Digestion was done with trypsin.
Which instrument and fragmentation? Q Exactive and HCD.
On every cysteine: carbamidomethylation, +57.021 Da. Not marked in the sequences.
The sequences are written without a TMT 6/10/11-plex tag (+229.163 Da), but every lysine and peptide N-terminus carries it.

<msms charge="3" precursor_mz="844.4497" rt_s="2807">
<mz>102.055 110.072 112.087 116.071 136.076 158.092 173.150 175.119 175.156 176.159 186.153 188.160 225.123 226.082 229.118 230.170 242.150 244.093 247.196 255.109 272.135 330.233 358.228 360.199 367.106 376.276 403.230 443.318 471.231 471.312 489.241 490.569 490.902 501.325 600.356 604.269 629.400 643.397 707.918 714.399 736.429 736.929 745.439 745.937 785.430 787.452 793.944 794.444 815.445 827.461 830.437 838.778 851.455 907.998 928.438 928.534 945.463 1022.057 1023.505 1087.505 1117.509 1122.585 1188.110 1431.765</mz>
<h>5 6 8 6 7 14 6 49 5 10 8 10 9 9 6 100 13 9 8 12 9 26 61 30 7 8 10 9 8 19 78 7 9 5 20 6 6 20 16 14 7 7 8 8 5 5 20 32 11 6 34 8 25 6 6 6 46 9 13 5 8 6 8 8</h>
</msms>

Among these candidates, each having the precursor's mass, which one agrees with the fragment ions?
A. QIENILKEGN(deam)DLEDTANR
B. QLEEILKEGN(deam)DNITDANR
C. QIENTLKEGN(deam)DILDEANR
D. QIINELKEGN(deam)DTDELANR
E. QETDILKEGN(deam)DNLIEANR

QIENTLKEGN(deam)DILDEANR (C). Matches among the b and y ions: 6 for A, 5 for B, 20 for C, 5 for D and 7 for E.

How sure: 99%
Assigned peaks: 175.119 -> y1 +R | 360.199 -> y3 +AN | 489.241 -> y4 +E | 604.269 -> y5 +D | 830.437 -> y7 +IL | 945.463 -> y8 +D | 1117.509 -> y10 +GN(deam) | 358.228 -> b1 +Q | 471.312 -> b2 +I | 600.356 -> b3 +E | 714.399 -> b4 +N | 815.445 -> b5 +T | 928.534 -> b6 +L | 643.397 -> b7 2+ +K | 707.918 -> b8 2+ +E | 736.429 -> b9 2+ +G | 793.944 -> b10 2+ +N(deam) | 851.455 -> b11 2+ +D | 907.998 -> b12 2+ +I | 1022.057 -> b14 2+ +LD | 158.092 -> y1-NH3 | 272.135 -> y2-NH3 | 471.231 -> y4-H2O | 928.438 -> y8-NH3 | 785.430 -> b10-NH3 2+ | 330.233 -> a1 | 443.318 -> a2 | 787.452 -> a5 | 838.778 -> parent-NH3 3+ | 226.082 -> EN-H2O internal | 229.118 -> DI internal | 244.093 -> EN internal | 102.055 -> imm(E) | 112.087 -> imm(R-NH3) | 230.170 -> whole tag | 736.929 -> b9 2+ isotope | 794.444 -> b10 2+ isotope